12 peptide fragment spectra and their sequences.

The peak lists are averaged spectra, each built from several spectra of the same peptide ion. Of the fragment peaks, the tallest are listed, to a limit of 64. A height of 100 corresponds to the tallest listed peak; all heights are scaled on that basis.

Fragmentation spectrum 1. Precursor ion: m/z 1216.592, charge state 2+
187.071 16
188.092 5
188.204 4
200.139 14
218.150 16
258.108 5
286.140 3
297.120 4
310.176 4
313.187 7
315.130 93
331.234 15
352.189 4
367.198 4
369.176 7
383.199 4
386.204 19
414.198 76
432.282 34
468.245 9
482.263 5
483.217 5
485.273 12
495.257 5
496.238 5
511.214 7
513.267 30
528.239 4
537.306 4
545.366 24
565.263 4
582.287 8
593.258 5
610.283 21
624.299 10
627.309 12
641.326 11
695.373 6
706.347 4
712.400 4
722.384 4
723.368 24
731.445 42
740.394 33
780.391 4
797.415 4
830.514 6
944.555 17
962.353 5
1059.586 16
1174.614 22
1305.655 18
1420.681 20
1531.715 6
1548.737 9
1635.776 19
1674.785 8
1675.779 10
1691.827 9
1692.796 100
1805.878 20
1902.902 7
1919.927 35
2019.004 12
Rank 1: GEQVVNIGSQDMN[+0.9840]DNVWLTLAK - near certain
PTMs: deamidation on N13 | Monoisotopic mass: 2431.1689 Da | Backbone bonds with an ion: 19 of 21 | From protein: L-asparaginase 2 (ansB, P00805) | Residues: 72-93 | Organism: Escherichia coli
Assignments:
1692.80 → y15
315.13 → b3
414.20 → b4
731.45 → y6
1919.93 → y17
432.28 → y4
740.39 → b7
513.27 → b5
545.37 → y5
723.37 → b7-NH3
1174.61 → y10
610.28 → b6-NH3
1805.88 → y16
1420.68 → y12
386.20 → a4
1635.78 → y14
1305.66 → y11
944.56 → y8
218.15 → y2
187.07 → b2
1059.59 → y9
331.23 → y3
200.14 → y2-H2O
627.31 → b6
2019.00 → y18
485.27 → a5
1675.78 → y15-NH3
1548.74 → y13
1674.79 → y15-H2O
313.19 → internal VVN
1902.90 → y17-NH3
1531.72 → y13-NH3
830.51 → y7
258.11 → internal EQ
495.26 → b5-H2O
496.24 → b5-NH3
780.39 → b8-NH3
712.40 → a7
722.38 → b7-H2O
297.12 → b3-H2O
797.42 → b8

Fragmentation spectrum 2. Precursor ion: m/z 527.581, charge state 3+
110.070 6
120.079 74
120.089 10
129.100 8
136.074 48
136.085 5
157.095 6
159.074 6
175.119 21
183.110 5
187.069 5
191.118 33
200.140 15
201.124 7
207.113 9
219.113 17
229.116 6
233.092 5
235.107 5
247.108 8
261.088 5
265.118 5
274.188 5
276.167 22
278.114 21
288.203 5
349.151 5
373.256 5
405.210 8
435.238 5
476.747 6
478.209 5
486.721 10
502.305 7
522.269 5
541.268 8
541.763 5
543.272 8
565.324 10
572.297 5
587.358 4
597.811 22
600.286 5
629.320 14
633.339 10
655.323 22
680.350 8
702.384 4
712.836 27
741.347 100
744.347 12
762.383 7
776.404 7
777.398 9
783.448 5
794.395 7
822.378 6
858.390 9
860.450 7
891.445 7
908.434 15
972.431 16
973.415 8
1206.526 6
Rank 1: FAYNINNN[+0.9840]GHM[+15.9949]LR - near certain
PTMs: deamidation on N8 and oxidation on M11 | Monoisotopic mass: 1579.7202 Da | Backbone bonds with an ion: 10 of 12 | From protein: Maltoporin (lamB, P02943) | Residues: 284-296 | Organism: Escherichia coli
Assignments:
120.08 → imm. F
136.07 → imm. Y
191.12 → a2
175.12 → y1
219.11 → b2
972.43 → y8
908.43 → y8-CH4SO
629.32 → y5
744.35 → y6
486.72 → y8²⁺
565.32 → y5-CH4SO
858.39 → y7
680.35 → y6-CH4SO
794.40 → y7-CH4SO
110.07 → imm. H
349.15 → internal AYN
288.20 → y2
478.21 → b4-H2O
600.29 → y10²⁺
572.30 → y4
435.24 → y3

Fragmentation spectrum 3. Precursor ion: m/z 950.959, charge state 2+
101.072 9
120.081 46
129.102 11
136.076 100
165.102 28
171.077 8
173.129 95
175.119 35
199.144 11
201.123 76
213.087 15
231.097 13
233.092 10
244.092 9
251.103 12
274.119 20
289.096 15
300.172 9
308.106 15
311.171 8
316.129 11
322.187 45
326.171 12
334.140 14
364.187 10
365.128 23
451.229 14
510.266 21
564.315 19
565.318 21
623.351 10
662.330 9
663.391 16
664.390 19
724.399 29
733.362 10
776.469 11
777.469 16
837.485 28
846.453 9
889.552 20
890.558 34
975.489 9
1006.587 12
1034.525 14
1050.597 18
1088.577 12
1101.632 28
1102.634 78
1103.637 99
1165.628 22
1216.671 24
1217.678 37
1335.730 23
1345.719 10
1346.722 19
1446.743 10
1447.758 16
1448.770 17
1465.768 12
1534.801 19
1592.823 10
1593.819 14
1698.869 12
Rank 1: FC[+57.0215]GAEGLN[+0.9840]N[+0.9840]VITLSTFR - near certain
PTMs: carbamidomethylation on C2, deamidation on N8 and deamidation on N9 | Monoisotopic mass: 1899.9037 Da | Backbone bonds with an ion: 9 of 16 | From protein: Thiol peroxidase (tpx, P0A862) | Residues: 94-110 | Organism: Escherichia coli
Assignments:
120.08 → imm. F
322.19 → y2
175.12 → y1
724.40 → y6
837.49 → y7
365.13 → b3
510.27 → y4
1448.77 → y13-H2O isotope
1447.76 → y13-H2O
308.11 → b2
289.10 → internal C[+57.0215]GA
1593.82 → y15
1465.77 → y13
623.35 → y5

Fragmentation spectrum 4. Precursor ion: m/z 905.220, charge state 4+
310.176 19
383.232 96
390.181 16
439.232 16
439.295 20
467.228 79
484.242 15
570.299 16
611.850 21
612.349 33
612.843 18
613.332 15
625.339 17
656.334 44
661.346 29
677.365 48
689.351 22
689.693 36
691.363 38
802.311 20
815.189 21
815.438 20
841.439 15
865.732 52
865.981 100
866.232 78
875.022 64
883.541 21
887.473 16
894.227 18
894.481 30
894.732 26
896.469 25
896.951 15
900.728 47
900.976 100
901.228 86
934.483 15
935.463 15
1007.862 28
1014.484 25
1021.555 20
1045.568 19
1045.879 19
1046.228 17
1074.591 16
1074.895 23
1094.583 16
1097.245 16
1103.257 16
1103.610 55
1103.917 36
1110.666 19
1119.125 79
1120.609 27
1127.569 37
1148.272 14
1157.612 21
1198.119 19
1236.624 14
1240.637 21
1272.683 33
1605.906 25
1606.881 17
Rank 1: FVDRGERPFVLGPTHEEVITDLIRN[+0.9840]ELSSYK - very likely
PTMs: deamidation on N25 | Monoisotopic mass: 3616.8526 Da | Backbone bonds with an ion: 10 of 30 | From protein: Proline--tRNA ligase (proS, P16659) | Residues: 96-126 | Organism: Escherichia coli
Assignments:
900.98 → precursor-NH3⁴⁺
901.23 → precursor-NH3⁴⁺ isotope
467.23 → y4-NH3
1103.61 → b29³⁺
900.73 → precursor-H2O⁴⁺
656.33 → b17³⁺
689.69 → b18³⁺ isotope
612.35 → y10²⁺
661.35 → y11-NH3²⁺
1007.86 → b26³⁺
689.35 → b18³⁺
1157.61 → y30³⁺
1045.57 → b27³⁺
1198.12 → b21²⁺
310.18 → y2
612.84 → y10²⁺ isotope
570.30 → b15³⁺
1074.59 → b28³⁺
484.24 → y4
613.33 → b16³⁺

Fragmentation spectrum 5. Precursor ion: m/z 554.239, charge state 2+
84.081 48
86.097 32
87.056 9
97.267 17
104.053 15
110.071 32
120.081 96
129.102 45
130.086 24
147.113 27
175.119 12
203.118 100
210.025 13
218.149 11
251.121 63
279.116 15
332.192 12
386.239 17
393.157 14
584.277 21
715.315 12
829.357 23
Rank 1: FMNMHDNAK - near certain
PTMs: none | Monoisotopic mass: 1106.4637 Da | Backbone bonds with an ion: 6 of 8 | From protein: 2,7-anhydro-N-acetylneuraminate hydratase (nanY, P39353) | Residues: 19-27 | Organism: Escherichia coli
Assignments:
120.08 → imm. F
251.12 → a2
84.08 → imm. K-NH3
129.10 → y1-H2O
110.07 → imm. H
147.11 → y1
130.09 → y1-NH3
829.36 → y7
584.28 → y5
104.05 → imm. M
279.12 → b2
393.16 → b3
332.19 → y3
715.32 → y6
218.15 → y2
87.06 → imm. N

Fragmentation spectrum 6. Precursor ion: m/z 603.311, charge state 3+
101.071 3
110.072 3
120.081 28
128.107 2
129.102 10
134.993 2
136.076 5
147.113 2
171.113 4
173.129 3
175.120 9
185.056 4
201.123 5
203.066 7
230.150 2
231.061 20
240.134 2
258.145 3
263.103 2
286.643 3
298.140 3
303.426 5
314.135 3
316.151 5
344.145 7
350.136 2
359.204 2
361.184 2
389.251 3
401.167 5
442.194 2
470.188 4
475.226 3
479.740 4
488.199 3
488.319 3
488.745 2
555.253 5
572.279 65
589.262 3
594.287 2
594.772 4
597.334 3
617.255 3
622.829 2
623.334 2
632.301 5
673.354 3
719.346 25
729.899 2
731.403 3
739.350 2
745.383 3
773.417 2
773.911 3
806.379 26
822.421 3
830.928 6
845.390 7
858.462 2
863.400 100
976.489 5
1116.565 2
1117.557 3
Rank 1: FN[+0.9840]SLTKEQQQDVITR - near certain
PTMs: deamidation on N2 | Monoisotopic mass: 1806.9112 Da | Backbone bonds with an ion: 11 of 14 | From protein: Formate acetyltransferase 1 (pflB, P09373) | Residues: 740-754 | Organism: Escherichia coli
Assignments:
120.08 → imm. F
175.12 → y1
830.93 → y14²⁺
594.77 → b10-NH3²⁺
475.23 → b8²⁺
773.91 → y13²⁺ isotope
731.40 → y6
488.32 → y4
673.35 → y11²⁺
822.42 → y14-NH3²⁺
101.07 → imm. Q
389.25 → y3
1117.56 → y9 isotope
263.10 → b2
729.90 → y12²⁺
773.42 → y13²⁺
1116.57 → y9
594.29 → b10-H2O²⁺
350.14 → b3
623.33 → y10²⁺ isotope
622.83 → y10²⁺

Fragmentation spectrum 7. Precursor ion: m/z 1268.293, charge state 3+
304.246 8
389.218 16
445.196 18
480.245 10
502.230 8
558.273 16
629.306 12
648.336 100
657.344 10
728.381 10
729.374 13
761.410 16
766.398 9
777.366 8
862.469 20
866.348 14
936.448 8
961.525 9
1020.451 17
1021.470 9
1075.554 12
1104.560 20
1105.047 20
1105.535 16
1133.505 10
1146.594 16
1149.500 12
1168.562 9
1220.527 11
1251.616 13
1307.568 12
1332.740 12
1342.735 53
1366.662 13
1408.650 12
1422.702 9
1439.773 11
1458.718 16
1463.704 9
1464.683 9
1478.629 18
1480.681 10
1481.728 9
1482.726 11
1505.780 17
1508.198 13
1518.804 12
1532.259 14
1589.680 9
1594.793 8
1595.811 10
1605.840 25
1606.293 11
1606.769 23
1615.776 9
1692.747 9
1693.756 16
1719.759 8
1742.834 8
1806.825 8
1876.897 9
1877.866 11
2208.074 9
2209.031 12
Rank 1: FLQFMVSPAFQNAIPTGN[+0.9840]WM[+15.9949]YPVANVTLPAGFEK - very likely
PTMs: deamidation on N18 and oxidation on M20 | Monoisotopic mass: 3801.8575 Da | Backbone bonds with an ion: 14 of 33 | From protein: Thiamine-binding periplasmic protein (thiB, P31550) | Residues: 262-295 | Organism: Escherichia coli
Assignments:
648.34 → y6
1342.74 → y13
1105.05 → y20²⁺
862.47 → y8
1505.78 → y14
389.22 → b3
1105.54 → y20²⁺ isotope
558.27 → internal PAFQN
761.41 → y7
1146.59 → y11
629.31 → internal PAFQNA
1075.55 → y10
2209.03 → y20
1482.73 → b13 isotope
480.25 → y4
1595.81 → b14 isotope
1463.70 → b13-H2O
1464.68 → b13-NH3
961.53 → y9
1481.73 → b13
1168.56 → b10
766.40 → b6
1594.79 → b14
502.23 → internal PAGFE

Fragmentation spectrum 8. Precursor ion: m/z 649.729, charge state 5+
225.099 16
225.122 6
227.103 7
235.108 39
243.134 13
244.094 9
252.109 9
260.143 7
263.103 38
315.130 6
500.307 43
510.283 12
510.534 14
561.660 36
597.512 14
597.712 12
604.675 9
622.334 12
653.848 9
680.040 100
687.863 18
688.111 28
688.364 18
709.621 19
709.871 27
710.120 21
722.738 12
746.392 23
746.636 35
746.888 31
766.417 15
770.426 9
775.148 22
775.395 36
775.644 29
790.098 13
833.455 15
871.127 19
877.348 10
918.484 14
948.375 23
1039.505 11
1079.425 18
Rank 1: FDFSHNEAMKPEEIRAVEDLVNTQIRR - very likely
PTMs: none | Monoisotopic mass: 3243.6095 Da | Backbone bonds with an ion: 9 of 26 | From protein: Alanine--tRNA ligase (alaS, P00957) | Residues: 596-622 | Organism: Escherichia coli
Assignments:
680.04 → y17³⁺
500.31 → y8²⁺
235.11 → a2
263.10 → b2
561.66 → y14³⁺
871.13 → y22³⁺
1079.43 → b9
225.10 → internal SH
766.42 → y19³⁺
243.13 → internal EI
790.10 → y20³⁺
722.74 → y18³⁺
877.35 → b7
604.68 → y15³⁺
244.09 → internal NE
252.11 → internal HN
770.43 → y6-NH3
227.10 → internal PE
260.14 → internal MK
225.12 → internal EI-H2O
315.13 → internal NEA

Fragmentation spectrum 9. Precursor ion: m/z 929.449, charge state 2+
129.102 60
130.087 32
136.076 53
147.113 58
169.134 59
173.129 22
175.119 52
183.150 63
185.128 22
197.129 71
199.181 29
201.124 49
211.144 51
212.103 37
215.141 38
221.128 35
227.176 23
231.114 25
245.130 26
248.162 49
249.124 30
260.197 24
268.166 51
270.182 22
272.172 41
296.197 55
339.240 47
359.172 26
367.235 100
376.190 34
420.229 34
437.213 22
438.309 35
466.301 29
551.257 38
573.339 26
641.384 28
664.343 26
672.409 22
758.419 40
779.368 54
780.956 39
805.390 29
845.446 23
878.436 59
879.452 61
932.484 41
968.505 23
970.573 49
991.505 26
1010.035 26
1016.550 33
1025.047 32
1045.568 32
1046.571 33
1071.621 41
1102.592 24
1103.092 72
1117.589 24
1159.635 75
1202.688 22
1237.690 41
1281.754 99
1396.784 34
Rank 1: FTSEEFTHFLEELTK - very likely
PTMs: none | Monoisotopic mass: 1856.8832 Da | Backbone bonds with an ion: 5 of 14 | From protein: Enolase (eno, P0A6P9) | Residues: 268-282 | Organism: Escherichia coli
Assignments:
129.10 → y1-H2O
147.11 → y1
248.16 → y2
221.13 → a2
1016.55 → y8
130.09 → y1-NH3
249.12 → b2
805.39 → y13²⁺
231.11 → b2-H2O
1117.59 → y9

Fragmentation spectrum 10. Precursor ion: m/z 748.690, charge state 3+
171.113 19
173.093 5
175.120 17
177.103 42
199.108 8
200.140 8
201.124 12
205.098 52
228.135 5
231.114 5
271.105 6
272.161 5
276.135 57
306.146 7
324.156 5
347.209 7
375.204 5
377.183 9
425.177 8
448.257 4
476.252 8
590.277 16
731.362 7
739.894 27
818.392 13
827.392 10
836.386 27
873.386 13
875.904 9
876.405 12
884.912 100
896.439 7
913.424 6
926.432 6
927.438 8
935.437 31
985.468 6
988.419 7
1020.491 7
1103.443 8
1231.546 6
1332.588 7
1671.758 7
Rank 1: GFAVTPPELTKDDERYPGHD - near certain
PTMs: none | Monoisotopic mass: 2243.0495 Da | Backbone bonds with an ion: 12 of 19 | From protein: 2,3-bisphosphoglycerate-dependent phosphoglycerate mutase (gpmA, P62707) | Residues: 118-137 | Organism: Escherichia coli
Assignments:
884.91 → y15²⁺
276.14 → b3
205.10 → b2
177.10 → a2
935.44 → y16²⁺
836.39 → y14²⁺
171.11 → internal AV
873.39 → y7
876.41 → y15-NH3²⁺
201.12 → internal VT
875.90 → y15-H2O²⁺
1103.44 → y9
425.18 → y4
199.11 → internal TP
476.25 → b5
1332.59 → y11
1671.76 → y14
347.21 → a4
988.42 → y8
306.15 → internal PPE-H2O
1020.49 → y18²⁺
271.11 → y2
926.43 → y16-H2O²⁺
1231.55 → y10
272.16 → internal AVT
375.20 → b4
324.16 → internal PPE
448.26 → a5

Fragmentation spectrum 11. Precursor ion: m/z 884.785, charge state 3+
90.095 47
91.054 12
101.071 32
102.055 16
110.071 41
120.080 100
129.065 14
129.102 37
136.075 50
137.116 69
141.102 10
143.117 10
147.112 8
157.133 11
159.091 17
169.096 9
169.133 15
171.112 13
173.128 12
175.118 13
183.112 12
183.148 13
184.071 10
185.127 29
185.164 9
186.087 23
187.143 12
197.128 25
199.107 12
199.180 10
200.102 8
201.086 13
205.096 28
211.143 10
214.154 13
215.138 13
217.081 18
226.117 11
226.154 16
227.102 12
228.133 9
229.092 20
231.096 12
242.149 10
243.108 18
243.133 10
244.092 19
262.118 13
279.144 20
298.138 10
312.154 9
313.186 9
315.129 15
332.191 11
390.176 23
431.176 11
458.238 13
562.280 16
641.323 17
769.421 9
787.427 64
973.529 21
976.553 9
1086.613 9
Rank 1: FGGQILDTVDIEN[+0.9840]YISVPKTEGQK - very likely
PTMs: deamidation on N13 | Monoisotopic mass: 2651.3330 Da | Backbone bonds with an ion: 9 of 23 | From protein: Alkyl hydroperoxide reductase subunit F (ahpF, P35340) | Residues: 245-268 | Organism: Escherichia coli
Assignments:
120.08 → imm. F
787.43 → y7
136.08 → imm. Y
129.10 → y1-H2O
101.07 → imm. Q
205.10 → b2
390.18 → b4
973.53 → y9
243.11 → internal GGQ
641.32 → internal PKTEGQ
562.28 → y5
102.06 → imm. E
315.13 → internal EGQ
262.12 → b3
332.19 → y3
431.18 → internal DTVD
1086.61 → y10
769.42 → y7-H2O
147.11 → y1

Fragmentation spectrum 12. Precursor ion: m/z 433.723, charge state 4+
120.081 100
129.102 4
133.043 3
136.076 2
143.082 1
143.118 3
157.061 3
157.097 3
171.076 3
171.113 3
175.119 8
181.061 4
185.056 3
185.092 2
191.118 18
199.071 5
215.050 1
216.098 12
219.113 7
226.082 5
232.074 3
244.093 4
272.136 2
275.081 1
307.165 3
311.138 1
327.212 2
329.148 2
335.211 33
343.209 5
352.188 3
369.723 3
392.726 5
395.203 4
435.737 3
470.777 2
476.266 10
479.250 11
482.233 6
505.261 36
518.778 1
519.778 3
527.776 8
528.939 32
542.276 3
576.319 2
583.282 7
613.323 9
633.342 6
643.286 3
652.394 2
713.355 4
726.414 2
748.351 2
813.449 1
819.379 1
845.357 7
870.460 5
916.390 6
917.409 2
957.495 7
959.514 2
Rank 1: FAAC[+57.0215]NLDRN[+0.9840]GLRPAR - near certain
PTMs: carbamidomethylation on C4 and deamidation on N9 | Monoisotopic mass: 1730.8635 Da | Backbone bonds with an ion: 7 of 14 | From protein: Glutamate synthase [NADPH] large chain (gltB, P09831) | Residues: 346-360 | Organism: Escherichia coli
Assignments:
120.08 → imm. F
505.26 → y13³⁺
335.21 → y6²⁺
528.94 → y14³⁺
191.12 → a2
175.12 → y1
219.11 → b2
633.34 → y11-NH3²⁺
343.21 → y3
392.73 → y7²⁺
713.36 → y12-NH3²⁺
232.07 → internal AC[+57.0215]
519.78 → y9-NH3²⁺
171.11 → internal GL
143.12 → internal GL-CO
133.04 → imm. C(cam)
327.21 → internal GLR
576.32 → y10-NH3²⁺
470.78 → y8²⁺
652.39 → y6-NH3
272.14 → b3-H2O
143.08 → internal AA
275.08 → internal C[+57.0215]N

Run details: The sample was taken from Escherichia coli. How were the ions fragmented? By HCD.